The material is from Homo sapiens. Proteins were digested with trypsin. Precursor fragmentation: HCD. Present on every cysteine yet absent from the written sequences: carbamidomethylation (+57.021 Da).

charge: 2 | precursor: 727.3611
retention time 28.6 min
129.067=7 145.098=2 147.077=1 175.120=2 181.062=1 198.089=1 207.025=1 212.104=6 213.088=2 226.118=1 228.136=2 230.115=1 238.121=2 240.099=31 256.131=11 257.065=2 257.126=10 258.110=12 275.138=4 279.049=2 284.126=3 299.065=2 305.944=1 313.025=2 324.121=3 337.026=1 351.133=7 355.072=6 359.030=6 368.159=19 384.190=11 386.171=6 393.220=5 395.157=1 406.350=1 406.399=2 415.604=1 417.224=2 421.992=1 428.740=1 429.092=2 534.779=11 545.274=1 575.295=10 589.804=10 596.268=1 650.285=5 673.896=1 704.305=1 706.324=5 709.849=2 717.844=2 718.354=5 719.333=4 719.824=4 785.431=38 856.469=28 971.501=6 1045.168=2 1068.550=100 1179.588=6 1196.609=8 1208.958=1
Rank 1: [Acetyl]-SQQPDAPLGTGANR
Confidence: 0.99
Could also be: nothing close
Mods: acetylation on the N-terminus
Intensity explained: 74%
Backbone bonds with an ion: 8 of 13
Protein: Gastrin (GAST, P01350)
Taxon: Homo sapiens
Measured neutral mass: 1452.708 Da
Annotated peaks: int GA at 129.067, y1 at 175.120, int PD at 213.088, int QP at 226.118, a2 at 230.115, b2-H2O at 240.099, int QQ at 257.126, b2 at 258.110, int PDA at 284.126, b3-H2O at 368.159, b3 at 386.171, y8^2 at 393.220, y4 at 417.224, y9^2 at 428.740, y11^2 at 534.779, y6 at 575.295, y12-H2O^2 at 589.804, prec-H2O^2 at 718.354, y8 at 785.431, y9 at 856.469, y10 at 971.501, y11 at 1068.550, y12-NH3 at 1179.588, y12 at 1196.609